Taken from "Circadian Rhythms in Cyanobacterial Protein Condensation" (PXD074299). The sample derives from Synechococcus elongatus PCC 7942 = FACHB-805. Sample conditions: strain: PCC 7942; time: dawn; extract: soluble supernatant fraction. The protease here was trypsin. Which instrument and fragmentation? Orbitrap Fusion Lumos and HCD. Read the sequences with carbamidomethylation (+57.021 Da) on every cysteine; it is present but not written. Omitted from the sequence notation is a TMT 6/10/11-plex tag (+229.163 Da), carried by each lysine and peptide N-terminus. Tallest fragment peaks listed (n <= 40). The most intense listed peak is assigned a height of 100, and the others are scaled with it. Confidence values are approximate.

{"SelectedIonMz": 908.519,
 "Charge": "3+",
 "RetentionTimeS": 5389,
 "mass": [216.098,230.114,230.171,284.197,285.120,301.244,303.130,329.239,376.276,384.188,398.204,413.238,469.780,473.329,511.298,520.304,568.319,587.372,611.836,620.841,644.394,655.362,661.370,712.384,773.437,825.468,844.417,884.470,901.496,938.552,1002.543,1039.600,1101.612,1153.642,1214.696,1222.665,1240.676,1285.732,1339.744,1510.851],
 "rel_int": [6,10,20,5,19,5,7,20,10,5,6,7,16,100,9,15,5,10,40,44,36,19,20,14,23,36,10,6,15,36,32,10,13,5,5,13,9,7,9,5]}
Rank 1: VPNN[+0.9840]GIITNSVVALVTQEGNPK, high, 85% or VPN[+0.9840]NGIITNSVVALVTQEGNPK, very low, 10%
Positional isomers that this scan does not fully resolve.
Elemental formula: C114[13C]8H205N29[15N]2O38 | Matched intensity: 73% | Backbone bonds with an ion: 19 of 21 | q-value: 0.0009 | Neutral mass: 2722.535 Da | Order taken from the database: P2-N4
Matched peaks (first sequence):
216.098,int(TN)
230.114,int(TQ)
230.171,whole tag
284.197,int(GII)
285.120,int(TNS-H2O)
301.244,a1
303.130,int(TNS)
329.239,b1
376.276,y1
473.329,y2
587.372,y3
644.394,y4
655.362,b4
712.384,b5
773.437,y5
825.468,b6
884.470,y6-NH3
901.496,y6
938.552,b7
1002.543,y7
1039.600,b8
1101.612,y8
1153.642,b9
1214.696,y9
1222.665,b10-H2O
1240.676,b10
1285.732,y10
1339.744,b11